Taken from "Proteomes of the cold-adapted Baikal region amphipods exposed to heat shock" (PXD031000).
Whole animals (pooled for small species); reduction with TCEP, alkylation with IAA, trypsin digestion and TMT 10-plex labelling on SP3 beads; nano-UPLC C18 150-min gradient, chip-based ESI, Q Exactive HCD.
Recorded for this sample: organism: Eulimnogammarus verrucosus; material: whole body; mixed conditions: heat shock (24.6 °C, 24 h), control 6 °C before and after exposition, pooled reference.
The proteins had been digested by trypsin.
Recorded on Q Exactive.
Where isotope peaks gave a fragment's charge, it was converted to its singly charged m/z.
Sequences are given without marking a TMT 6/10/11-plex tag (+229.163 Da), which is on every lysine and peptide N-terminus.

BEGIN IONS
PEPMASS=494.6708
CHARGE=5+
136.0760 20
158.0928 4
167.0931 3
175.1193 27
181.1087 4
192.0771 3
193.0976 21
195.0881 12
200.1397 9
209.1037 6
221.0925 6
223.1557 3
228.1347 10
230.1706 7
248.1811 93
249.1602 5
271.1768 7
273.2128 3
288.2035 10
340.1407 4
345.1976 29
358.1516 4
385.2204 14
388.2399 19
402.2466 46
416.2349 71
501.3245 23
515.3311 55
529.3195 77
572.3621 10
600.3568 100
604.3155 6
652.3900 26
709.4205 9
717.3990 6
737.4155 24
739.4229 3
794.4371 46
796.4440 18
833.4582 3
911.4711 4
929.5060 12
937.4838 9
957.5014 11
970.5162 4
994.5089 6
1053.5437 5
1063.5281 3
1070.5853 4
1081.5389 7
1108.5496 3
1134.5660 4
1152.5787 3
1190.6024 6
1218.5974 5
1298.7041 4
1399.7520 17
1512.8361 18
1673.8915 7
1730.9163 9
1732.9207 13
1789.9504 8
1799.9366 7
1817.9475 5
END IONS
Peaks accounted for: 175.1193 is y1; 288.2035 is y2; 416.2349 is b2; 600.3568 is b4; 158.0928 is y1-NH3; 271.1768 is y2-NH3; 385.2204 is y3-H2O; 388.2399 is a2; 572.3621 is a4; 136.0760 is immonium Y; 230.1706 is whole tag
ID: GEAIQEKFYEVGSGIDLR (moderate, 80%)
Observed mass: 2468.318 Da